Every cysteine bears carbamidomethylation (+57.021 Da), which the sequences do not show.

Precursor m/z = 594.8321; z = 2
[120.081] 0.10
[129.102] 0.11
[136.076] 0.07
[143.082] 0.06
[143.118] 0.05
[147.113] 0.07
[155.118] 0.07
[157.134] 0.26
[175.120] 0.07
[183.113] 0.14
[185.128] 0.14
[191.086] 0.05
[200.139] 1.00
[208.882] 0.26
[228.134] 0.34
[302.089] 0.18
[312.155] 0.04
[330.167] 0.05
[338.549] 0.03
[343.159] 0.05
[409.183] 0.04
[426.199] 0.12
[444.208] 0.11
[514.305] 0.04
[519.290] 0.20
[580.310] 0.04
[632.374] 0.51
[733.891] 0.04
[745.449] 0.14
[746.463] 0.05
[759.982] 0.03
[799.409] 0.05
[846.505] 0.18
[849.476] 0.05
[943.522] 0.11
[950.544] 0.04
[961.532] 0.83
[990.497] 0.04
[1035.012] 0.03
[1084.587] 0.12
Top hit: NIDTILSTGVR (high)
Formula: C50H89N15O18
Calculated mass: 1187.6510 Da
Intensity explained: 64%
Protein: Flagellum-specific ATP synthase (fliI, A0A0A7RHL4)
Peak labels: 175.120 (y1), 519.290 (y5), 632.374 (y6), 745.449 (y7), 846.505 (y8), 961.532 (y9), 228.134 (b2), 343.159 (b3), 444.208 (b4), 943.522 (y9-18), 426.199 (b4-18), 200.139 (a2), 312.155 (IDT-18 internal), 330.167 (IDT internal)

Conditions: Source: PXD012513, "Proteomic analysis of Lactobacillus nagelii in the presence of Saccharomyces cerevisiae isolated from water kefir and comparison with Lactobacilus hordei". The protease used was trypsin. Fragmentation: HCD; instrument: Q Exactive HF.